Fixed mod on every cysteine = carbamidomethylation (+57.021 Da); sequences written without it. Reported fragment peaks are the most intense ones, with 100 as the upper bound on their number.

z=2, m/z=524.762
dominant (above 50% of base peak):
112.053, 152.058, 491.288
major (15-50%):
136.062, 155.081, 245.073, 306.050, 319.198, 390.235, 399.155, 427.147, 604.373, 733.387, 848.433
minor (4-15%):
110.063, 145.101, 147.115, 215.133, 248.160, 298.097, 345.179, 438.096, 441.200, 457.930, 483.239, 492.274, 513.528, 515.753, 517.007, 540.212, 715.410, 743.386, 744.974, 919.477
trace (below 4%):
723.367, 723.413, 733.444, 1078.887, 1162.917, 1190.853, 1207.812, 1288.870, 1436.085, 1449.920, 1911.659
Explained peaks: y1 (147.12), y2 (248.16), y3 (319.20), y4 (390.24), y5 (491.29), y6 (604.37), y8 (848.43), y9 (919.48), y7-H2O (715.41), b4-H2O (427.15), prec-H2O^2 (515.75), internal-TAAT (345.18)
Sequences that fit:
- EADEITAATK, secure
Monoisotopic mass: 1047.5084 Da
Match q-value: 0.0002
Observed mass: 1047.509 Da
Order taken from the database: D3-E4

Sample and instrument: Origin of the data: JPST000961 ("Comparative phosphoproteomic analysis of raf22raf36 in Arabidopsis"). Biological source: Arabidopsis thaliana. The digesting enzyme was trypsin. Run on TripleTOF 5600.